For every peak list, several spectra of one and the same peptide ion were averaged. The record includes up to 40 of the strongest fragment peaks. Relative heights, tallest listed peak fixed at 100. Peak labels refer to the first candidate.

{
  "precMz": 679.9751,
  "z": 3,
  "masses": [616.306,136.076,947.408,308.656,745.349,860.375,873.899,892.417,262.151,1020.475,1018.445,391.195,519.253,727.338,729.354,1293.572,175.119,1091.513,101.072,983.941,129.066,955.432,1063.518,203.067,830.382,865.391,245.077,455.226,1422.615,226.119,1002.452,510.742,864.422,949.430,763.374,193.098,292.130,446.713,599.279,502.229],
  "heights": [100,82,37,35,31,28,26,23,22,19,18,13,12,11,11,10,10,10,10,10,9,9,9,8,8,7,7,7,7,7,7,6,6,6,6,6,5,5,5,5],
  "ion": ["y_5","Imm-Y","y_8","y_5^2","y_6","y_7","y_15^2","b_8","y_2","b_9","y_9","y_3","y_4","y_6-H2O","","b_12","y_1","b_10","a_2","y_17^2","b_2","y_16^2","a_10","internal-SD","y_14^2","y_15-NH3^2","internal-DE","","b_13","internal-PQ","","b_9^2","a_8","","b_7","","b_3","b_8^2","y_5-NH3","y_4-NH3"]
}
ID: AGYSLRDEQASDEPQESR
Posterior probability: 99%
Modified residues: none; Chemical formula: C82H128N26O35; Theoretical neutral mass: 2036.9035 Da; Share of listed intensity explained: 94%; Residues the ladder does not order: L5-D7

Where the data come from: Species of origin: Escherichia coli. Fragmentation was done with HCD.